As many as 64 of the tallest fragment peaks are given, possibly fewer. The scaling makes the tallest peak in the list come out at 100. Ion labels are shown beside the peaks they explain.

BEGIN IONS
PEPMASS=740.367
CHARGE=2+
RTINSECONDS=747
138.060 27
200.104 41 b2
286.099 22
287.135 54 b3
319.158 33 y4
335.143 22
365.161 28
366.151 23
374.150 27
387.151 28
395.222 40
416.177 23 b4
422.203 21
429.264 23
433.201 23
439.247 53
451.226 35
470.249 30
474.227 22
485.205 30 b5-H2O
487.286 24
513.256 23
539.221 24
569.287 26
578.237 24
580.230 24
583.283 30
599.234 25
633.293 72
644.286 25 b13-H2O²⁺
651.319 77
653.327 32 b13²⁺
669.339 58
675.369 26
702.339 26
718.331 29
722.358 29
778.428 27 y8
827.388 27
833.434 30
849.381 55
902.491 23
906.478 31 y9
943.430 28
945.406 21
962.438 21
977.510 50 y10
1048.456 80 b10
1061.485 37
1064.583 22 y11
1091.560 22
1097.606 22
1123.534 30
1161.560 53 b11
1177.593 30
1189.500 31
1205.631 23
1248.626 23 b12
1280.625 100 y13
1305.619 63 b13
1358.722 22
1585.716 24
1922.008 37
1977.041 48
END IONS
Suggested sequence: AQSESAQSKMLSGVG [very high]
Protein's organism: Homo sapiens
Order not fixed by the main ion series: A1-Q2, S8-M10, V14-G15

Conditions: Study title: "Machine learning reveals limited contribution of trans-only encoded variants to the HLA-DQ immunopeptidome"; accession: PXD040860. organism=Homo sapiens. The sample: run type: fraction series; strain: IHW09013; material: HLA-homozygous B lymphoblastoid cells; medium: RPMI with 15% fetal bovine serum and sodium pyruvate; extract: HLA-DQ-bound peptides (SPVL3 antibody affinity eluate); fraction: RP-HPLC fraction 18. The peptides were analyzed without enzymatic digestion. MS/MS acquired on TripleTOF 5600.